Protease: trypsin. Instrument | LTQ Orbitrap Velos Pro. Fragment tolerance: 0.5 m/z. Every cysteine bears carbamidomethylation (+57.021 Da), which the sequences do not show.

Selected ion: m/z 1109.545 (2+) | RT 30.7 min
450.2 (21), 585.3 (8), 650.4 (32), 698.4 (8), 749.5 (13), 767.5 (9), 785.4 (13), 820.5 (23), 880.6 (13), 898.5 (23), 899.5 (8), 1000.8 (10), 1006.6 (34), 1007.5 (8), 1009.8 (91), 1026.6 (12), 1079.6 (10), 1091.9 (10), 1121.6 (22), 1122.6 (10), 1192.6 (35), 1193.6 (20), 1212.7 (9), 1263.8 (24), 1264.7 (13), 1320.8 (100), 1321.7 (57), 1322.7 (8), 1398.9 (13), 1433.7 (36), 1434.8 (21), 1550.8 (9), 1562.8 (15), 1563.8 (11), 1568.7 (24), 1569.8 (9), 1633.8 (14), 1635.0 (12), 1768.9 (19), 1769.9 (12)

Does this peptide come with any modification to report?
No.

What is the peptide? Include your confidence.
  LSPDTAAEIGAADGEAVTVSTSR, 0.99

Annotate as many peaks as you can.
* 450.2 = y4
* 585.3 = b6
* 650.4 = y6
* 749.5 = y7
* 767.5 = b8-H2O
* 785.4 = b8
* 820.5 = y8
* 880.6 = b9-H2O
* 898.5 = b9
* 899.5 = b9 isotope
* 1000.8 = y21-H2O^2
* 1006.6 = y10
* 1007.5 = y10 isotope
* 1009.8 = y21^2
* 1026.6 = b11
* 1079.6 = b12-H2O
* 1121.6 = y11
* 1122.6 = y11 isotope
* 1192.6 = y12
* 1193.6 = y12 isotope
* 1212.7 = b13
* 1263.8 = y13
* 1264.7 = y13 isotope
* 1320.8 = y14
* 1321.7 = y14 isotope
* 1433.7 = y15
* 1434.8 = y15 isotope
* 1550.8 = b17-H2O
* 1562.8 = y16
* 1563.8 = y16 isotope
* 1568.7 = b17
* 1569.8 = b17 isotope
* 1633.8 = y17
* 1635.0 = y17 isotope
* 1768.9 = b19
* 1769.9 = b19 isotope

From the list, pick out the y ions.
y4, y6, y7, y8, y10, y11, y12, y13, y14, y15, y16, y17 and y21.

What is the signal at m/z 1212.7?
m/z 1212.7 represents b13, namely the first 13 residues (LSPDTAAEIGAAD), charge 1+.

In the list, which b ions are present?
b6, b8, b9, b11, b13, b17 and b19.

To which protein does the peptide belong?
NADH-quinone oxidoreductase subunit G (nuoG, P9WIV9), residues 738 to 760.